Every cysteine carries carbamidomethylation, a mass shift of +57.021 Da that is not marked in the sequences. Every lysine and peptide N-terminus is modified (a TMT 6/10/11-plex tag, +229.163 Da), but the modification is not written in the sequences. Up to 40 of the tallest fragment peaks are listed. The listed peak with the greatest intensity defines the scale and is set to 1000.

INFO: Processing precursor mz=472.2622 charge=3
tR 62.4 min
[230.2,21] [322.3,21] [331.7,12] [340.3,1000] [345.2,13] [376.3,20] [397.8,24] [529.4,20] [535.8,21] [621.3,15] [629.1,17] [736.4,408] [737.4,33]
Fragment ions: {"340.3": "y3²⁺", "345.2": "b1", "376.3": "y1", "397.8": "y4²⁺", "535.8": "y6²⁺", "621.3": "b3", "736.4": "b4", "737.4": "b4 13C"}
ID: DFEDFRK
How sure: 0.95
Also possible: none in contention
Mods: only the fixed ones | Molecular formula: C59[13C]8H101N13[15N]2O18 | Mass error: -0.7 ppm | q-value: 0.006 | Neutral mass: 1413.765 Da | Order not fixed by the main ion series: F2-E3, F5-R6

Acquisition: The sample analysed here came from Homo sapiens. Sample details: run type: fraction series; strain: Jurkat; material: cells; health: T-cell acute lymphoblastic leukemia cell line; time: 4 hours; tmt channels: vehicle (DMSO) x3, ALV1 1 µM, ALV2 1 µM; fraction: 14. Protein cleavage by trypsin. Instrument and fragmentation method: Orbitrap Fusion Lumos, CID. Fragment masses are of low resolution, good to about 0.5 m/z.